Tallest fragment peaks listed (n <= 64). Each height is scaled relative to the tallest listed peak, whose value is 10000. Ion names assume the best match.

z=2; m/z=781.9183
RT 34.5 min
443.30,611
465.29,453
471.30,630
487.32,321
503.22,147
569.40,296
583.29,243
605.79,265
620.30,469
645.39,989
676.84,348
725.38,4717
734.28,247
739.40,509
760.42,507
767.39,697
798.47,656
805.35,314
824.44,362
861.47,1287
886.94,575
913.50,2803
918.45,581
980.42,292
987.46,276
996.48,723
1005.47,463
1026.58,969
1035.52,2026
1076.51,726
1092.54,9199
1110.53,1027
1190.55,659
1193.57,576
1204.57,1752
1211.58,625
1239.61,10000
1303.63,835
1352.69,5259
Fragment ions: 487.32 is y4 | 645.39 is y6 +SA | 760.42 is y7 +D | 861.47 is y8 +T | 1035.52 is y9 +C[+71.0371] | 1092.54 is y10 +G | 1239.61 is y11 +F | 620.30 is y11(2+) | 1352.69 is y12 +L | 676.84 is y12(2+) | 725.38 is y13(2+) +P | 471.30 is b4 | 918.45 is b8 | 1005.47 is b9 +S | 1076.51 is b10 +A | 1204.57 is b11 +Q | 1303.63 is b12 +V | 987.46 is b9-18 | 443.30 is a4
Matches:
1. LPLFGC[+71.0371]TDSAQVLK | 0.90
PTMs: propionamide on C6; Molecular formula: C70H115N17O21S; Calculated mass: 1561.8174 Da; Precursor error: +3.0 ppm; Share of listed intensity explained: 77%; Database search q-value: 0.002; Precursor neutral mass: 1561.822 Da; Stretches of unproven order: L13-K14

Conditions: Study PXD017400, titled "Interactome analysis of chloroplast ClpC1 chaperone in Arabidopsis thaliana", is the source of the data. Sample source (organism): Arabidopsis thaliana. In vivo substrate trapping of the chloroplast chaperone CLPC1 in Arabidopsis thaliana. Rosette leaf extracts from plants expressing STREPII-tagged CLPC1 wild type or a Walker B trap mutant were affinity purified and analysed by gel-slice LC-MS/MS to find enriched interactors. The protein sample was treated with trypsin for digestion. For these measurements the instrument was Q Exactive.